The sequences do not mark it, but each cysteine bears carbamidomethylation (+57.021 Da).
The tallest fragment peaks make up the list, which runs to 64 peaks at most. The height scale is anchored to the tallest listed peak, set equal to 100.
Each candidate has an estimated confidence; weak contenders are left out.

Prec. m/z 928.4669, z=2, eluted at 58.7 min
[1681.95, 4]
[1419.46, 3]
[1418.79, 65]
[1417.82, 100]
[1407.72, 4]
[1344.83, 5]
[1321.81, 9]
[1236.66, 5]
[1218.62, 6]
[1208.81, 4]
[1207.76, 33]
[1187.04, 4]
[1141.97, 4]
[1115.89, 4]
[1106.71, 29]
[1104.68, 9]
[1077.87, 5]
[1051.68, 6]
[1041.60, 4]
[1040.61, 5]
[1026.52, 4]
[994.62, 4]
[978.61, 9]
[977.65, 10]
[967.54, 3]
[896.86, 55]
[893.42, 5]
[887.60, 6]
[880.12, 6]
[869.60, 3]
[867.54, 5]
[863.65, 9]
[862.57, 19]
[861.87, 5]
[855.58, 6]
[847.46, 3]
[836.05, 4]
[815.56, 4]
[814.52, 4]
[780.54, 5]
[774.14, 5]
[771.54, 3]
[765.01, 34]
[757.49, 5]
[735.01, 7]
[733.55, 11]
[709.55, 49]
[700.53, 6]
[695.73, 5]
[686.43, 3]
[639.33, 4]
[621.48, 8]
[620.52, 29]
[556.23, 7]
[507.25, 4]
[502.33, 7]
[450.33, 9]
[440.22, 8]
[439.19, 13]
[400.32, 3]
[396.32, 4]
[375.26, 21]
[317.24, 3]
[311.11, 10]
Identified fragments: y3 (450.33) | y5 (620.52) | y6 (733.55) | y7 (862.57) | y8 (977.65) | y9 (1106.71) | y10 (1207.76) | y12 (1417.82) | y12++ (709.55) | b2 (311.11) | b3 (439.19) | b8 (994.62) | b10 (1236.66) | b14 (1681.95) | b10-H2O (1218.62) | y7 iso1 (863.65) | y10 iso1 (1208.81) | y12 iso1 (1418.79)
Proposed sequence: M(ox)YQPLTEDEIGLFKR (prob. 0.99)
Mods: oxidation on M1
Formula: C83H130N20O26S
Calculated mass: 1854.9186 Da
Mass error: +0.4 ppm
Cleavages seen: 10 of 14
Observed mass: 1854.919 Da
Order taken from the database: M1-Y2, P4-L5, G11-L12, F13-K14

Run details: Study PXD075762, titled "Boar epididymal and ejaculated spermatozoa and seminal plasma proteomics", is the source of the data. The sample was sourced from Sus scrofa domesticus. Experimental condition: strain: Pietrain; material: epididymal spermatozoa; health: mature fertile; fraction: gel band 15; extract: SDS extraction, SDS-PAGE in-gel tryptic digest. The sample was digested using trypsin. Spectra from LTQ Orbitrap Velos, fragmentation method CID. The fragment scans are low resolution (about ±0.5 m/z).